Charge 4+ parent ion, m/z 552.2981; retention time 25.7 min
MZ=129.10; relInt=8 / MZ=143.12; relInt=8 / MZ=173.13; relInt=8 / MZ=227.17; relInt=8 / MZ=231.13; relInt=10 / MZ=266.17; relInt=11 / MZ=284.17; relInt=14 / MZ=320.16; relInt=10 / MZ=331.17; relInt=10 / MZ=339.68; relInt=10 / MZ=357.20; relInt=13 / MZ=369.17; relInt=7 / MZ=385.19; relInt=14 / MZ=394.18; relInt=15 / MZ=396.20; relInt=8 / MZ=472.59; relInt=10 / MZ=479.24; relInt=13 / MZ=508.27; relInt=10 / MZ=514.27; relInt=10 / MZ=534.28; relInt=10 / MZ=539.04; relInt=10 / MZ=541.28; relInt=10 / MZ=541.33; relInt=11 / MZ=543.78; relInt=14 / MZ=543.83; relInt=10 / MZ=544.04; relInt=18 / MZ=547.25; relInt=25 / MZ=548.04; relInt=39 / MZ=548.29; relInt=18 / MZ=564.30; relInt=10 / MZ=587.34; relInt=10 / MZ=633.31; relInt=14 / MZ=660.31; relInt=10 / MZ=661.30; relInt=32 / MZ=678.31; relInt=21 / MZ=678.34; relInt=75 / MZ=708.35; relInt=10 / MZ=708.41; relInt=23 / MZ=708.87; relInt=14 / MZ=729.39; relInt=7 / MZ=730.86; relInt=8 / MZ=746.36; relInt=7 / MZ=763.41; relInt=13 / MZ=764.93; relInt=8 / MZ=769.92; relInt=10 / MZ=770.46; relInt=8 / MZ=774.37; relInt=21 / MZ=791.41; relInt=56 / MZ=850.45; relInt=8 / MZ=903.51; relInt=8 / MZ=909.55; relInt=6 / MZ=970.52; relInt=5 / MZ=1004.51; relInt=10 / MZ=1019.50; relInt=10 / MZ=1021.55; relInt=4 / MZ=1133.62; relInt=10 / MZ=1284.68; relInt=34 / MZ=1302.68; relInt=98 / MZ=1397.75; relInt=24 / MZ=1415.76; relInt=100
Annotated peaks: 129.10 y1-18, 284.17 y2, 394.18 b4, 472.59 y11^3+, 508.27 b10-18^2+, 548.04 prec-17^4+, 548.29 y13^3+, 564.30 b6, 660.31 b7-18, 661.30 b7-17, 678.34 b7, 764.93 y12^2+, 791.41 b8, 850.45 y14^2+, 1021.55 b18-18^2+, 1284.68 y10-18, 1302.68 y10, 1397.75 y11-18, 1415.76 y11
Proposed peptide: QAHGIGNILEDRFTIEKHK - 0.90
Mods: none
Precursor error: -1.0 ppm
Matched intensity: 55%
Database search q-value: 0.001
From protein: Trematode PH-like domain-containing protein (T265_08367, A0A074Z9A9)
Protein positions: 69-87
Taxon: Opisthorchis viverrini

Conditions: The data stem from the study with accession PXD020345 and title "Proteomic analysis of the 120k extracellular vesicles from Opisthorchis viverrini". The sample originates from Opisthorchis viverrini. The digestion used trypsin. The spectra were recorded on TripleTOF 6600.